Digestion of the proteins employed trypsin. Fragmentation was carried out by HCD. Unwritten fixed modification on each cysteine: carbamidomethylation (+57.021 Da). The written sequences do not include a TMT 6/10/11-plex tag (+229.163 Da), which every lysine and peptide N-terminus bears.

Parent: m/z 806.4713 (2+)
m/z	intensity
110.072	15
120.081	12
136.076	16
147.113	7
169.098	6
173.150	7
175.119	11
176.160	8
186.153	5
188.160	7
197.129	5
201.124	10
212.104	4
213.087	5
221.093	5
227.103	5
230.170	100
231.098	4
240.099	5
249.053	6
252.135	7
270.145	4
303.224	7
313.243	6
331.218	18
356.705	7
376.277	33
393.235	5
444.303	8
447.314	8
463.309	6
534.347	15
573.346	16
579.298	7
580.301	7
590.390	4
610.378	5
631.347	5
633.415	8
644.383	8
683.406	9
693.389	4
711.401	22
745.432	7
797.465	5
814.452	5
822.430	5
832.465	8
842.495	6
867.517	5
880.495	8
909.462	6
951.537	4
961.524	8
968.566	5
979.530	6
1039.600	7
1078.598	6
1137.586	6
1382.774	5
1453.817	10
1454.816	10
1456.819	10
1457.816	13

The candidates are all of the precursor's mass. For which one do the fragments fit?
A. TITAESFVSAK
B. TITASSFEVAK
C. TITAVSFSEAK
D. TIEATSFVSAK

Which one? D, TIEATSFVSAK. Matched b and y ions per candidate: 11 for A, 4 for B, 4 for C and 15 for D.

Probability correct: 99%
Peak assignments: 376.277 is y1+ | 447.314 is y2+ | 534.347 is y3+ | 633.415 is y4+ | 867.517 is y6+ | 968.566 is y7+ | 1039.600 is y8+ | 331.218 is b1+ | 444.303 is b2+ | 573.346 is b3+ | 644.383 is b4+ | 745.432 is b5+ | 832.465 is b6+ | 979.530 is b7+ | 1078.598 is b8+ | 951.537 is y7-NH3+ | 814.452 is b6-H2O+ | 961.524 is b7-H2O+ | 303.224 is a1+ | 797.465 is parent-H2O++ | 120.081 is immonium F | 230.170 is cleaved tag